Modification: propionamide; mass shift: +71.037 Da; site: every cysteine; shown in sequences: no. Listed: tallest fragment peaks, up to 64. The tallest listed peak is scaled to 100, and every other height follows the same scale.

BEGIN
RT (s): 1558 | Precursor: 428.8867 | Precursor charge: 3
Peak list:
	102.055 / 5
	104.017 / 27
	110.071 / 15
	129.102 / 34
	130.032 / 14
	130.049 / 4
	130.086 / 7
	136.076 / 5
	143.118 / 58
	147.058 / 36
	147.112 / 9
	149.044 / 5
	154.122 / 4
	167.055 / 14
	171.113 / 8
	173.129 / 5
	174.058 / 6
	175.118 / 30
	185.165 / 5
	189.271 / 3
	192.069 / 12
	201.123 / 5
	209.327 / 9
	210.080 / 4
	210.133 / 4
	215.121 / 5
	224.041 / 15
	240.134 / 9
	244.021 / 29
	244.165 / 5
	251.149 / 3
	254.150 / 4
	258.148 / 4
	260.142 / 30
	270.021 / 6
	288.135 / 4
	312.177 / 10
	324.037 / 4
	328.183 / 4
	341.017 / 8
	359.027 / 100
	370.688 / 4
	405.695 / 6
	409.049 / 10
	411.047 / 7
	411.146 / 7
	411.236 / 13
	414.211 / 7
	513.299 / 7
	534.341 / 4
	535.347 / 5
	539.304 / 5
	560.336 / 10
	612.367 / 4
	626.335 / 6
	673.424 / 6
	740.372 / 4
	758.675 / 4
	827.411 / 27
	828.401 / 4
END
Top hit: GLCISNSNIHR - 99%
Modifications: only the fixed ones; Molecular formula: C52H89N19O17S; Calculated monoisotopic mass: 1283.6405 Da; Mass error: -1.7 ppm; Cleavages seen: 7 of 10; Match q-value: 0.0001; Neutral mass: 1283.638 Da
Assignments:
143.118 → a2
175.118 → y1
827.411 → y7
110.071 → H immonium
312.177 → y2
171.113 → b2
414.211 → y7(2+)
626.335 → y5
405.695 → y7-NH3(2+)
539.304 → y4
370.688 → y6(2+)
740.372 → y6

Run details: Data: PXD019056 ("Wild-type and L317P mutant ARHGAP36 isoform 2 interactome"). Species: Mus musculus. Sample details: strain: NIH-3T3; material: fibroblast cells; treatment: retroviral transduction of ARHGAP36-LAP; time: 24 hours after transduction; medium: DMEM with 10% calf serum; extract: LAP tandem affinity purification (anti-GFP and S-protein beads), on-bead digest. enzyme=trypsin.